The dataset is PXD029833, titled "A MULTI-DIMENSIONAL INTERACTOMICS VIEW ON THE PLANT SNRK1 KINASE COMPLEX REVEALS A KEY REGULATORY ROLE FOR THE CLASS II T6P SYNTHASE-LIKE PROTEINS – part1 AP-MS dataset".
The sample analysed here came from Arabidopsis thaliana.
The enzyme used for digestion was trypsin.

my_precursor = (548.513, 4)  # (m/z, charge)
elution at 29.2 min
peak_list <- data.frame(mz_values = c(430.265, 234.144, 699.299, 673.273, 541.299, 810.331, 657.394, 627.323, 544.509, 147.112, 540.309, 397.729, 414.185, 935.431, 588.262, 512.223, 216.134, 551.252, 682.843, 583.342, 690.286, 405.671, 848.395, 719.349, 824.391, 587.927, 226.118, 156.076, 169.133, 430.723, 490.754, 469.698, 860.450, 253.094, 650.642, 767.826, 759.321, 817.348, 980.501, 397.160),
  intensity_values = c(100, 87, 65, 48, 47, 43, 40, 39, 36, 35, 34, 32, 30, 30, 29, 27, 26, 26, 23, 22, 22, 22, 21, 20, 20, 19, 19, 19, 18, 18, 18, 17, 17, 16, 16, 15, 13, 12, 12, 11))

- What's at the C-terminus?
  Lysine, symbol K.

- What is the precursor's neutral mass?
  That works out to 2190.023 Da: (m/z − 1.00728) × 4.

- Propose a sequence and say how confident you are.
  1. KNEDADHQSSVADHVQPVSK - almost certain, 99%

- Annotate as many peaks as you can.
  147.11	y1 +K
234.14	y2 +S
430.27	y4 +PV
657.39	y6 +VQ
397.73	y7++ +H
980.50	y9 +AD
490.75	y9++
627.32	y12++ +SSV
673.27	b6
810.33	b7 +H
405.67	b7++
469.70	b8++ +Q
699.30	b13++
767.83	b14++ +H
512.22	b14+++
817.35	b15++ +V
587.93	b16+++ +Q
216.13	y2-H2O
540.31	y5-H2O
541.30	y5-NH3
682.84	y13-NH3++
226.12	b2-NH3
397.16	b7-NH3++
690.29	b13-H2O++
759.32	b14-NH3++
253.09	int(DH)
588.26	b16+++ iso1